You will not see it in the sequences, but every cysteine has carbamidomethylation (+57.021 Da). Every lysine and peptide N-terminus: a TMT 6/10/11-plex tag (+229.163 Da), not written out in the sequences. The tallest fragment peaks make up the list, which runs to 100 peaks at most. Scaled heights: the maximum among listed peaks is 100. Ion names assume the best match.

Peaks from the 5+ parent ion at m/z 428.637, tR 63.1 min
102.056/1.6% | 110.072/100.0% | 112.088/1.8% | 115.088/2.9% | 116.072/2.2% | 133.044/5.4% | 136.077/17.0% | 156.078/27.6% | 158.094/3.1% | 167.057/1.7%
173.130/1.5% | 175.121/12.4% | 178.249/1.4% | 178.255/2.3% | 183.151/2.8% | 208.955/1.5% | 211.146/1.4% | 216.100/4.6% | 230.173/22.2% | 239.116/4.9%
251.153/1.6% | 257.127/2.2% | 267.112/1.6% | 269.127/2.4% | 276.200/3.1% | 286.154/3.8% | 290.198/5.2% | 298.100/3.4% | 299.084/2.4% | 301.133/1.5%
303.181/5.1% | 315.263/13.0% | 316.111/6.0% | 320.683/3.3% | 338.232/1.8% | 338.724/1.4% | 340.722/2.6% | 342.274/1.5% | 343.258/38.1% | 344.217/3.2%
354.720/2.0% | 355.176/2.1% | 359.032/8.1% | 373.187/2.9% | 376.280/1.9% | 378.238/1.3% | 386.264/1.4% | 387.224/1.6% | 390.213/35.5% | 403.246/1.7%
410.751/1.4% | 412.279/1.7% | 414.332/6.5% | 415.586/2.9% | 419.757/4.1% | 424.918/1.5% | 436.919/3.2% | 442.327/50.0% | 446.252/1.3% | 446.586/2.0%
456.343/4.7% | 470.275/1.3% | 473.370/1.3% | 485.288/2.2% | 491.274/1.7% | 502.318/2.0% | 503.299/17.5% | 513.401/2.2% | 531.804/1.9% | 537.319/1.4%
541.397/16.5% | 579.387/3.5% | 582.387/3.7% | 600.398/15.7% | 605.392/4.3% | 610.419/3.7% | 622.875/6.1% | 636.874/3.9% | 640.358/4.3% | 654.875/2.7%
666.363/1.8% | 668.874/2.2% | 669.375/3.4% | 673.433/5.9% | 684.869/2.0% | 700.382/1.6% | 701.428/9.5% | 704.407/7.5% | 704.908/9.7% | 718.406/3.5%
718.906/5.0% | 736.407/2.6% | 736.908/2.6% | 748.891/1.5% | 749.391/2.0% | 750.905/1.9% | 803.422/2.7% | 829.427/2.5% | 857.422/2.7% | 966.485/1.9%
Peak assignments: y1+ = 175.121, y2+ = 303.181, y3+ = 390.213, y4+ = 503.299, y5+ = 640.358, y5++ = 320.683, y6+ = 803.422, b1+ = 343.258, b2+ = 442.327, b3+ = 579.387, b3++ = 290.198, b4++ = 354.720, b9++ = 668.874, b9+++ = 446.252, y1-NH3+ = 158.094, y2-NH3+ = 286.154, y3-NH3+ = 373.187, y4-H2O+ = 485.288, a1+ = 315.263, a2+ = 414.332, int(PL-CO) = 183.151, int(PL) = 211.146, int(SQ) = 216.100, int(HE-CO) = 239.116, int(HL) = 251.153, int(HE) = 267.112, int(YH) = 301.133, E immonium = 102.056, H immonium = 110.072, R-NH3 immonium = 112.088, Y immonium = 136.077, tag ion = 230.173, b9+++ iso1 = 446.586, b9++ iso1 = 669.375
Putative peptide: LVHEM[+15.9949]DRPLYHLSQR
Confidence: 99%
PTMs: oxidation on M5; Molecular formula: C91[13C]4H152N27[15N]O26S; Calculated mass: 2138.1258 Da; Intensity explained: 61%; Cleavages seen: 10 of 14; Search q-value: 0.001; Protein: UPF0182 protein DSY1630 (DSY1630, Q24X23); Protein positions: 88-102

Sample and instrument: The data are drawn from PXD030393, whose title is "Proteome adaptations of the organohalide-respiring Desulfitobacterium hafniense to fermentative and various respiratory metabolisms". The sample was prepared from Desulfitobacterium hafniense DCB-2. Sample details: strain: DCB-2; material: cells; extract: OFF-Gel peptide fraction; fraction: 10. The protease here was trypsin. MS/MS on Orbitrap Fusion Lumos, fragmentation by HCD.